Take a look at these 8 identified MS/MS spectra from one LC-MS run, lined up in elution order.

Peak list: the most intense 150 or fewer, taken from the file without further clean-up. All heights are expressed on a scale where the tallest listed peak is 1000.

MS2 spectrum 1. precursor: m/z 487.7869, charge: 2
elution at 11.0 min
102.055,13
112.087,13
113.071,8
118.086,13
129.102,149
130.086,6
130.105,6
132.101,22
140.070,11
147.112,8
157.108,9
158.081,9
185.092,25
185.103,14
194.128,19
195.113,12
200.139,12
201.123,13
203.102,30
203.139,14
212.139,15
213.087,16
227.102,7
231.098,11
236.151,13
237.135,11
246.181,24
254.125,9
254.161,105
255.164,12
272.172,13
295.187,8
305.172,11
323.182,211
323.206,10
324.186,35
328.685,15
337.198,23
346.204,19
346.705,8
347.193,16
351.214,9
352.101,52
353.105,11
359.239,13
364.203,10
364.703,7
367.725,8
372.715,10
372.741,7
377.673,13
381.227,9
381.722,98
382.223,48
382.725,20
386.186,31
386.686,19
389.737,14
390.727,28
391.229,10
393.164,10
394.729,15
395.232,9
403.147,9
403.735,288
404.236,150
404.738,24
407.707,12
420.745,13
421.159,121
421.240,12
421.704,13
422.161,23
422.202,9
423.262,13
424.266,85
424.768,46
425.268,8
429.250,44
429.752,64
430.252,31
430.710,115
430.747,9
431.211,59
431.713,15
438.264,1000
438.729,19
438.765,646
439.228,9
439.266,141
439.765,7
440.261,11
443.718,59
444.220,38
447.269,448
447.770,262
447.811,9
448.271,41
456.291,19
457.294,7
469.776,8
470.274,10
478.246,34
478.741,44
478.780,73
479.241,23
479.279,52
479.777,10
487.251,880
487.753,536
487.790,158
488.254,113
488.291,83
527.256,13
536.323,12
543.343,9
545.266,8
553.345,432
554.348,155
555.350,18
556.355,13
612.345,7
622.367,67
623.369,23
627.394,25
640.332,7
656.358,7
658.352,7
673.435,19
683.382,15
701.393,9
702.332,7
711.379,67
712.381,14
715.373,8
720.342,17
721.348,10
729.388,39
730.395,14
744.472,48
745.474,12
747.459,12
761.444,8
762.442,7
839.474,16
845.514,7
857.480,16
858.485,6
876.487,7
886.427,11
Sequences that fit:
- ETASRIAKV [probable, 90%]
Matched intensity: 7% | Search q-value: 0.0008 | From protein: Protein furry homolog-like (FRYL, O94915) | Precursor neutral mass: 973.559 Da
Fragment ions:
102.055,a1
112.087,Imm-R-NH3
118.086,y1
203.102,a2
213.087,b2-H2O
231.098,b2
246.181,y2
372.741,y7++
423.262,y8++
429.250,b8++
478.780,parent-H2O++
479.279,parent-H2O++ iso1
479.777,parent-H2O++ iso2
527.256,b5-H2O
545.266,b5
658.352,b6
673.435,y6
701.393,a7
711.379,b7-H2O
712.381,b7-H2O iso1
729.388,b7
730.395,b7 iso1
744.472,y7
745.474,y7 iso1
839.474,b8-H2O
845.514,y8
857.480,b8
858.485,b8 iso1

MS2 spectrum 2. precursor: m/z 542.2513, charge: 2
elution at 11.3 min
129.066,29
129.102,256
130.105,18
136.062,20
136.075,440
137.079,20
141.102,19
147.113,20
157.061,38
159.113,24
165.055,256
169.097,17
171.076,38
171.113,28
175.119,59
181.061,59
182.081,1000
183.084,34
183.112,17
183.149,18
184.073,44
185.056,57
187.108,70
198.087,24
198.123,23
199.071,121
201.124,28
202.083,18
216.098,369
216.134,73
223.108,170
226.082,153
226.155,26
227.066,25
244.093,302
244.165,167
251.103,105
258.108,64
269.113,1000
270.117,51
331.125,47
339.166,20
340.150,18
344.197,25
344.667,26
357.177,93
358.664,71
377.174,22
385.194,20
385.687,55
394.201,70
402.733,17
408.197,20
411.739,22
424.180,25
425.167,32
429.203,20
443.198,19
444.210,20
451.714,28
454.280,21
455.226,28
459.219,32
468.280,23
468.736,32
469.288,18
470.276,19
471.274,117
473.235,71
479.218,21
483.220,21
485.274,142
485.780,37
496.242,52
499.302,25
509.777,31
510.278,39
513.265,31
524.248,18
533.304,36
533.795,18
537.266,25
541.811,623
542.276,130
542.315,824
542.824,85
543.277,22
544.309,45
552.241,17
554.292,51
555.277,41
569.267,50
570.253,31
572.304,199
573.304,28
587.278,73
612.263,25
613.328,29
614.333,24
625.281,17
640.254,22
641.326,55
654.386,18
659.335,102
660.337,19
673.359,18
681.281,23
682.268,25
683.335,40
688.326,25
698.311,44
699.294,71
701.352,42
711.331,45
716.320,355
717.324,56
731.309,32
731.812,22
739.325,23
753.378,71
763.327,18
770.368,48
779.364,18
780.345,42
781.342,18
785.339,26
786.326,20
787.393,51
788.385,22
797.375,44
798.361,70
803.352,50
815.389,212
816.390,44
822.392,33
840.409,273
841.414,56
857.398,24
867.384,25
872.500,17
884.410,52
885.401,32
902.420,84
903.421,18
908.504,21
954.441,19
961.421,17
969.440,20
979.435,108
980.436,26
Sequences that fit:
- NESKQEVSY [secure, 99%]
Matched intensity: 52% | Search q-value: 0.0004 | From protein: Intermembrane lipid transfer protein VPS13C (VPS13C, Q709C8) | Precursor neutral mass: 1082.488 Da
Fragment ions:
136.075,Imm-Y
137.079,Imm-Y iso1
159.113,internal-VS-CO
169.097,internal-VS-H2O
182.081,y1
183.084,y1 iso1
187.108,internal-VS
198.123,internal-SK-H2O
216.098,a2
216.134,internal-SK
226.082,b2-H2O
227.066,b2-NH3
244.093,b2
251.103,y2-H2O
258.108,internal-QE
269.113,y2
270.117,y2 iso1
331.125,b3
339.166,internal-QEV-H2O
357.177,internal-QEV
358.664,b6++
408.197,b7++
443.198,b8-NH3++
444.210,internal-QEVS
451.714,b8++
459.219,b4
473.235,internal-ESKQ
479.218,y4-H2O
485.274,internal-KQEV
569.267,b5-H2O
570.253,b5-NH3
587.278,b5
625.281,y5
688.326,a6
698.311,b6-H2O
699.294,b6-NH3
716.320,b6
717.324,b6 iso1
753.378,y6
787.393,a7
797.375,b7-H2O
798.361,b7-NH3
815.389,b7
816.390,b7 iso1
822.392,y7-H2O
840.409,y7
841.414,y7 iso1
884.410,b8-H2O
885.401,b8-NH3
902.420,b8
903.421,b8 iso1

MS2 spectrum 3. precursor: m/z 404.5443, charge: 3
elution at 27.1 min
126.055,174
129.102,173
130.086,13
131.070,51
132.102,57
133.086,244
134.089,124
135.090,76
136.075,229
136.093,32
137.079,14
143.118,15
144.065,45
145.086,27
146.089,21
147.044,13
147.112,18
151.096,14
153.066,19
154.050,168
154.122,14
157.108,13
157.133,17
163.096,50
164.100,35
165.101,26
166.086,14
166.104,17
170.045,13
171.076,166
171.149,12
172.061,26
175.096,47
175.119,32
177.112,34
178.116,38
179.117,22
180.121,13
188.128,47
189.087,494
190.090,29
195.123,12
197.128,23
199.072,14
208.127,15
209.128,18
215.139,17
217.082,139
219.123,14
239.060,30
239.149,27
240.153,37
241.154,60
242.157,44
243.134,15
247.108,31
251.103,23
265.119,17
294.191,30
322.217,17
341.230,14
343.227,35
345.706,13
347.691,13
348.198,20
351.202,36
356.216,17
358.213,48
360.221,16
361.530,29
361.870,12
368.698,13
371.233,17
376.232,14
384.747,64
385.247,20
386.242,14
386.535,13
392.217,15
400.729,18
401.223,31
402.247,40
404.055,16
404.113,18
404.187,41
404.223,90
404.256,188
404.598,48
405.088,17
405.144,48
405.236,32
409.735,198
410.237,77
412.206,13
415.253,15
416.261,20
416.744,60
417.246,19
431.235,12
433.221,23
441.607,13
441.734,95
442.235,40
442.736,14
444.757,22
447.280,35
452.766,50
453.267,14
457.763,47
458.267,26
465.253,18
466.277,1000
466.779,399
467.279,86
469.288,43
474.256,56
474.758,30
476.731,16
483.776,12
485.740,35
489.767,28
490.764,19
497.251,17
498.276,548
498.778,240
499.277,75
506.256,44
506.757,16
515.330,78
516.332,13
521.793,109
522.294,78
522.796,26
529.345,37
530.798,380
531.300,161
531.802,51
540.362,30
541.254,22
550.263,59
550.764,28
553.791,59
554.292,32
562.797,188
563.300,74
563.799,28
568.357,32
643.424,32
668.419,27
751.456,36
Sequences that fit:
- SEYM[Oxidation]RLRQL [secure, 99%]
Matched intensity: 50% | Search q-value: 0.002 | Precursor neutral mass: 1210.611 Da
Fragment ions:
132.102,y1
136.075,Imm-Y
137.079,Imm-Y iso1
189.087,a2
190.090,a2 iso1
199.072,b2-H2O
217.082,b2
243.134,y2-NH3
343.227,y5++
384.747,y6-CH4SO++
385.247,y6-CH4SO++ iso1
416.261,y3
416.744,y6++
417.246,y6++ iso1
466.277,y7-CH4SO++
466.779,y7-CH4SO++ iso1
467.279,y7-CH4SO++ iso2
489.767,y7-NH3++
498.276,y7++
498.778,y7++ iso1
499.277,y7++ iso2
529.345,y4
530.798,y8-CH4SO++
531.300,y8-CH4SO++ iso1
531.802,y8-CH4SO++ iso2
553.791,y8-H2O++
554.292,y8-H2O++ iso1
562.797,y8++
563.300,y8++ iso1
563.799,y8++ iso2
668.419,y5-NH3

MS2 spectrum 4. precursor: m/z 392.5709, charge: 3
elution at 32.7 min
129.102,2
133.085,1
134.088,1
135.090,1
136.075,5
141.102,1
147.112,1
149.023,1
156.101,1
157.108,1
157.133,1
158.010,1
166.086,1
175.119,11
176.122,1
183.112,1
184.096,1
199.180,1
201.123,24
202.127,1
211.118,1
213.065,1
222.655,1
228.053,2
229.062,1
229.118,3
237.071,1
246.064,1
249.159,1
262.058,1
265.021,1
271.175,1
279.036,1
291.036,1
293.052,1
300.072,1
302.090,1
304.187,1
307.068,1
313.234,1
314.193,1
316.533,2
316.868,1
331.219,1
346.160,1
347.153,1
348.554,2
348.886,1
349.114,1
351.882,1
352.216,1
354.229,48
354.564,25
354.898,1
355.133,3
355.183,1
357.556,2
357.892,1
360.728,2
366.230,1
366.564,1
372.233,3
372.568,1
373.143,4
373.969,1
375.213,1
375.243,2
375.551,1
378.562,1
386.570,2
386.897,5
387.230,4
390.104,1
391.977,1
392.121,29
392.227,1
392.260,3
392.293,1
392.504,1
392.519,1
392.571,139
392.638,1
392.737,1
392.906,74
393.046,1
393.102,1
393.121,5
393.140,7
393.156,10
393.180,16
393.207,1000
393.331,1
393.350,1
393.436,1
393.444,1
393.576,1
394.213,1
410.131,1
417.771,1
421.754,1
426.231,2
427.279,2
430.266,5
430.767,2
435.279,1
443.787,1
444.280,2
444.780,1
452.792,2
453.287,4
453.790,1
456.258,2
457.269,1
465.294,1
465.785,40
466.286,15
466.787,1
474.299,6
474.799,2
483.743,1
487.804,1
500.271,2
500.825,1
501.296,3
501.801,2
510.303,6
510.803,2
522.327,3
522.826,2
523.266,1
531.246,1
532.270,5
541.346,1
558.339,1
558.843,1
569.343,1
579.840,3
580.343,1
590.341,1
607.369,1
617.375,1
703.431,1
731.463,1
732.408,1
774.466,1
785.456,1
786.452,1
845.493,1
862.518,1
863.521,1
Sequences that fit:
- DLARIYIRR [secure, 99%]
Matched intensity: 27% | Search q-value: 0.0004 | From protein: Protein-L-isoaspartate O-methyltransferase domain-containing protein 1 (PCMTD1, Q96MG8) | Precursor neutral mass: 1174.691 Da
Fragment ions:
136.075,Imm-Y
157.108,y1-H2O
175.119,y1
176.122,y1 iso1
201.123,a2
202.127,a2 iso1
222.655,y3++
229.118,b2
304.187,y4++
314.193,y2-NH3
316.533,y7+++
316.868,y7+++ iso1
331.219,y2
354.229,y8+++
354.564,y8+++ iso1
354.898,y8+++ iso2
360.728,y5++
386.570,parent-H2O+++
386.897,parent-NH3+++
387.230,parent-NH3+++ iso1
392.571,parent+++
392.906,parent+++ iso1
427.279,y3-NH3
430.266,y6-NH3++
430.767,y6-NH3++ iso1
456.258,b4
465.785,y7-NH3++
466.286,y7-NH3++ iso1
466.787,y7-NH3++ iso2
474.299,y7++
474.799,y7++ iso1
501.296,b8++
501.801,b8++ iso1
522.327,y8-NH3++
522.826,y8-NH3++ iso1
541.346,a5
569.343,b5
590.341,y4-NH3
607.369,y4
703.431,y5-NH3
732.408,b6
845.493,b7

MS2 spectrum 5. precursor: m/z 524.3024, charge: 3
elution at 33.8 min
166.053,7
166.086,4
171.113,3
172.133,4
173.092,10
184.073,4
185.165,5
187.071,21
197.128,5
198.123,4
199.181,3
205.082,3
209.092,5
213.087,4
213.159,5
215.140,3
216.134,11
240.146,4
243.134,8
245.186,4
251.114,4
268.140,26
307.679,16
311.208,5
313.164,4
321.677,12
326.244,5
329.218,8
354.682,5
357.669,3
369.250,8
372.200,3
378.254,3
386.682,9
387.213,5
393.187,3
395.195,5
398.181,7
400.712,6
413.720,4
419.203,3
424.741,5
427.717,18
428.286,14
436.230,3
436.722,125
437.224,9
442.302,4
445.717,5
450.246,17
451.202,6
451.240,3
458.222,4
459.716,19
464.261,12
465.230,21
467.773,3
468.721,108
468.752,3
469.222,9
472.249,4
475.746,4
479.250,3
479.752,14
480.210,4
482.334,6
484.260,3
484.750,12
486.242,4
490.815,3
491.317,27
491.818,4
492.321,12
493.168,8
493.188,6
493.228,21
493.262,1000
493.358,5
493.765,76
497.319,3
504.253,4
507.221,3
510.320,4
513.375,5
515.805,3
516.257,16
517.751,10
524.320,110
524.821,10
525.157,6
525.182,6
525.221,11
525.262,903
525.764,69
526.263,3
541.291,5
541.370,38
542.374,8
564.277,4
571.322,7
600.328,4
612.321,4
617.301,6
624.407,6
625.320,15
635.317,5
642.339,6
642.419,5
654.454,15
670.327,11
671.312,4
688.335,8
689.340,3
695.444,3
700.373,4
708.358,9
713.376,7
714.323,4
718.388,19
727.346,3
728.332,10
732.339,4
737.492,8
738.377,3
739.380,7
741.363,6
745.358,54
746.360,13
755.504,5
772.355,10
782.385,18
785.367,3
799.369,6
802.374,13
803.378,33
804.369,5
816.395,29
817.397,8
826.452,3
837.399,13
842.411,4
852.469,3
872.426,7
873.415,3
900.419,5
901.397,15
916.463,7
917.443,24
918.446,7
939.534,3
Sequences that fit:
- SKLVIITAGARQQEG [probable, 90%]
Matched intensity: 10% | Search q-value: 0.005 | From protein: L-lactate dehydrogenase A chain (LDHA, P00338) | Precursor neutral mass: 1569.885 Da
Fragment ions:
187.071,y2-H2O
198.123,b2-H2O
205.082,y2
216.134,b2
311.208,b3-H2O
329.218,b3
369.250,b7-H2O++
378.254,b7++
428.286,b4
513.375,a5
541.370,b5
542.374,b5 iso1
617.301,y5
654.454,b6
670.327,y6-H2O
671.312,y6-NH3
688.335,y6
689.340,y6 iso1
727.346,y7-H2O
728.332,y7-NH3
737.492,b7-H2O
745.358,y7
746.360,y7 iso1
755.504,b7
799.369,y8-NH3
816.395,y8
817.397,y8 iso1
900.419,y9-NH3
917.443,y9
918.446,y9 iso1

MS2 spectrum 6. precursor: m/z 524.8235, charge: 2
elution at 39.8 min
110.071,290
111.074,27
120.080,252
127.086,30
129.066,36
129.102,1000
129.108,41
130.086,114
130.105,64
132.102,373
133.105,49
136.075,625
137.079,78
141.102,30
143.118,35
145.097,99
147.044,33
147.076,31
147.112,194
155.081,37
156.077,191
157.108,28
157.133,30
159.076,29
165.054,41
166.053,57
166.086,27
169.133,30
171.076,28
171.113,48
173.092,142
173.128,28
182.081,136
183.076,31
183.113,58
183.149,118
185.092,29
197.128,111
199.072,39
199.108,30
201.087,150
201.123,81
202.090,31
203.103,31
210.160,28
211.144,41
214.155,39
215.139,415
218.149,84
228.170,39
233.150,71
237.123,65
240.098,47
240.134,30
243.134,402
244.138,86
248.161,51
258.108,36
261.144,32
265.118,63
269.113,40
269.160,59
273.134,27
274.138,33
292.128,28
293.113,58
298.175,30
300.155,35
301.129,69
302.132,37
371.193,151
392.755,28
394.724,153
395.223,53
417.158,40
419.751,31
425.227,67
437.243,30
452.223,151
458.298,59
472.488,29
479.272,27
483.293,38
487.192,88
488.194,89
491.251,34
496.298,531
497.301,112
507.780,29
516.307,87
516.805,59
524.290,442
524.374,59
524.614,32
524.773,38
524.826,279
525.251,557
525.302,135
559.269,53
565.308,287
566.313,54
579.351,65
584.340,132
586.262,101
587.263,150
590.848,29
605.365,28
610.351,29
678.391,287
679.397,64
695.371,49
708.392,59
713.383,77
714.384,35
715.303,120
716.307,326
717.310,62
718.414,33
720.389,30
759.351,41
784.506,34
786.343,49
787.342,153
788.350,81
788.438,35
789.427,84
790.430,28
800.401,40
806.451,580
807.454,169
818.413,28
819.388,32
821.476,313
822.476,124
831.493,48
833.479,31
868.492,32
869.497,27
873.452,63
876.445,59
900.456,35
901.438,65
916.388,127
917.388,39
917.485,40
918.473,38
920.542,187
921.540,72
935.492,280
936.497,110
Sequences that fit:
- KVLETFLAK [probable, 90%]
Matched intensity: 21% | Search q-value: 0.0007 | From protein: E3 ubiquitin/ISG15 ligase TRIM25 (TRIM25, Q14258) | Precursor neutral mass: 1047.632 Da
Fragment ions:
120.080,Imm-F
129.102,y1-H2O
130.086,y1-NH3
130.105,y1-H2O iso1
147.112,y1
201.123,y2-NH3
210.160,b2-H2O
211.144,b2-NH3
218.149,y2
228.170,b2
516.307,parent-NH3++
516.805,parent-NH3++ iso1
524.826,parent++
579.351,y5
708.392,y6
718.414,b6
821.476,y7
822.476,y7 iso1
831.493,b7
920.542,y8
921.540,y8 iso1

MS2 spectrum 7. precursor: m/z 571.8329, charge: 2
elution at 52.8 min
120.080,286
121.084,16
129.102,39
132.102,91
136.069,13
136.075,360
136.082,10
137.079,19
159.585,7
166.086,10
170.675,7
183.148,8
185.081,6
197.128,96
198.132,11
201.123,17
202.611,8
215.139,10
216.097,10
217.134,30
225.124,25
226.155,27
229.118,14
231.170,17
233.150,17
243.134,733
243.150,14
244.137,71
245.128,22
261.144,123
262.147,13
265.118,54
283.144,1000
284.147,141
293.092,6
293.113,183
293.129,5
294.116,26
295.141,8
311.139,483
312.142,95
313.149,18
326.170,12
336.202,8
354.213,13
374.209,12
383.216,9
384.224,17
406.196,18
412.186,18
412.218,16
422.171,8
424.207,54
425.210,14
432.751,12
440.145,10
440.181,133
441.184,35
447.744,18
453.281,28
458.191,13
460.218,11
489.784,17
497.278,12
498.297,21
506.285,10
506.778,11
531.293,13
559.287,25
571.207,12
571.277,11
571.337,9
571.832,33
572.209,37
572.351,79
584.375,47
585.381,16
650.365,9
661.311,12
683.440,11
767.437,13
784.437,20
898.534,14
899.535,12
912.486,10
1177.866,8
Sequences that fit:
- FPSQVPKQVL [secure, 99%]
Matched intensity: 15% | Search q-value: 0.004 | From protein: Pleckstrin homology domain-containing family G member 4B (PLEKHG4B, Q96PX9) | Precursor neutral mass: 1141.651 Da
Fragment ions:
120.080,Imm-F
121.084,Imm-F iso1
132.102,y1
217.134,a2
231.170,y2
245.128,b2
447.744,b8-H2O++
460.218,b4
489.784,y9-NH3++
497.278,b9-H2O++
498.297,y9++
506.285,b9++
531.293,a5
559.287,b5
571.832,parent++
584.375,y5
585.381,y5 iso1
683.440,y6
784.437,b7
898.534,y8
899.535,y8 iso1
912.486,b8

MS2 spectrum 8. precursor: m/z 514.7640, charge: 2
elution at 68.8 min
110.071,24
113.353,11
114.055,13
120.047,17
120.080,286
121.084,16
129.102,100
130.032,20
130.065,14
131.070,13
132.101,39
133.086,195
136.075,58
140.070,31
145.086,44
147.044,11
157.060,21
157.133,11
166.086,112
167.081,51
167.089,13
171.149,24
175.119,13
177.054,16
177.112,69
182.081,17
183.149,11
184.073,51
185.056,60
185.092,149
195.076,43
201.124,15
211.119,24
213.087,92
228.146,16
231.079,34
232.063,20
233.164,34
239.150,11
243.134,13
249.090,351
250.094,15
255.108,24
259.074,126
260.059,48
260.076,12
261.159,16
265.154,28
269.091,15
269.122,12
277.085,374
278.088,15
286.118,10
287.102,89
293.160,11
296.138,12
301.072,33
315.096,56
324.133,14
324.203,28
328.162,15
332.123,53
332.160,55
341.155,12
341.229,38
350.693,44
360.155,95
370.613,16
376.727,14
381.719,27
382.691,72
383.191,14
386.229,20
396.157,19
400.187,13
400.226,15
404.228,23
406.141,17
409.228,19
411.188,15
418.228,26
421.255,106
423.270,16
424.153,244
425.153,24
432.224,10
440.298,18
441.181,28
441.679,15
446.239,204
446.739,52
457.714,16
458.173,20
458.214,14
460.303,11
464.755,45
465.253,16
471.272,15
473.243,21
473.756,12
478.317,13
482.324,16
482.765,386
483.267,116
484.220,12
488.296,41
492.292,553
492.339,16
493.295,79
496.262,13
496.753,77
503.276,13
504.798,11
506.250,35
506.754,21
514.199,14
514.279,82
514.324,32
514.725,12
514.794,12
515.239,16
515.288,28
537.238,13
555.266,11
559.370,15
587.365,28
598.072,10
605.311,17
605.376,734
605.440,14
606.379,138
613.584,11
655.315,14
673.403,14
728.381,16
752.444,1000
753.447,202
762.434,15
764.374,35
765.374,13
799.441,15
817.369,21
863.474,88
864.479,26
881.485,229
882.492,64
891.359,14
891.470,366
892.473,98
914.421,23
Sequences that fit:
- M[Oxidation]EFLARVF [secure, 99%]
Matched intensity: 64% | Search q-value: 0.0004 | From protein: Necdin (NDN, Q99608) | Precursor neutral mass: 1027.513 Da
Fragment ions:
120.047,a1
120.080,Imm-F
121.084,Imm-F iso1
166.086,y1
167.089,y1 iso1
213.087,b2-CH4SO
228.146,internal-AR
233.164,internal-FL-CO
249.090,a2
250.094,a2 iso1
259.074,b2-H2O
260.076,b2-H2O iso1
261.159,internal-FL
265.154,y2
277.085,b2
278.088,b2 iso1
341.229,internal-LAR
360.155,b3-CH4SO
376.727,y6++
382.691,b6++
383.191,b6++ iso1
396.157,a3
404.228,y3-NH3
406.141,b3-H2O
421.255,y3
424.153,b3
425.153,b3 iso1
432.224,b7++
440.298,internal-LARV
482.765,parent-CH4SO++
483.267,parent-CH4SO++ iso1
488.296,internal-FLAR
492.292,y4
493.295,y4 iso1
506.250,parent-NH3++
506.754,parent-NH3++ iso1
537.238,b4
605.376,y5
606.379,y5 iso1
752.444,y6
753.447,y6 iso1
764.374,b6
765.374,b6 iso1
799.441,b7-CH4SO
863.474,y7-H2O
864.479,y7-H2O iso1
881.485,y7
882.492,y7 iso1

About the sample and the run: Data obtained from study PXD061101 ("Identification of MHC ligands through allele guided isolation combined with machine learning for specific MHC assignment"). This sample is of Homo sapiens origin. The study tests how the acetonitrile concentration used to elute MHC class I ligands from C18 cartridges changes which ligands are recovered, including modified peptides and allele-specific ligands. Immunoprecipitated MHC eluates from one cell line lysate were split and eluted with 5%, 20%, 35%, 50% acetonitrile or a sequential mix. The data also support a new MHC class I ligand prediction algorithm. Sample conditions: strain: LP-1; material: cell line MHC class I immunopeptides; extract: 50% acetonitrile C18 elution. Which protease was used? None; the peptides were measured undigested. The measurements used Q Exactive as the mass spectrometer and HCD for fragmentation.